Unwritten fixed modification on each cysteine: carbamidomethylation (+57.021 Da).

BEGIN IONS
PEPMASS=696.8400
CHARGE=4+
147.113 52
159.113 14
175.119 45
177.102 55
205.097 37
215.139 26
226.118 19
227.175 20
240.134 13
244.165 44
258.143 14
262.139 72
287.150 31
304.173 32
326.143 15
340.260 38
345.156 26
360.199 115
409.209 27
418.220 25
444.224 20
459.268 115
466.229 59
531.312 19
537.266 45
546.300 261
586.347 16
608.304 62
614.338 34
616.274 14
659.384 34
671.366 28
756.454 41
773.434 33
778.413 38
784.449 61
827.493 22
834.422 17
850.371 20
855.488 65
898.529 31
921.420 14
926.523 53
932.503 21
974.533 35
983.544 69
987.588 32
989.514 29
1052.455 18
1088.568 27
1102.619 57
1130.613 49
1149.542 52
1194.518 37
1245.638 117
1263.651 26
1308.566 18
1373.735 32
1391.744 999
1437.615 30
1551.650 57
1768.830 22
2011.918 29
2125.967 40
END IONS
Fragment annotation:
546.300  y5
459.268  y4
360.199  y3
177.102  a2
175.119  y1
2125.967  b20
205.097  b2
659.384  y6
773.434  y7
2011.918  b19
1768.830  b16
444.224  b5-18
258.143  int(VSA)
240.134  int(VSA-18)
Top candidate: GFVSALPDKLNHECAEGGENLSVGQR (prob. 90%)
Mods: only the fixed ones
Molecular formula: C117H186N36O41S
Monoisotopic mass: 2783.3297 Da
Backbone bonds with an ion: 8 of 25
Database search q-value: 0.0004
Observed mass: 2783.331 Da

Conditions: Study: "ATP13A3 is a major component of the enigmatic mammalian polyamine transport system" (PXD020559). The sample analysed here came from Cricetulus griseus. The proteins underwent trypsin digestion. Acquisition was done on Q Exactive HF. Peaks come from MaxQuant's processed lists, in which most multiply charged fragments are given as 1+.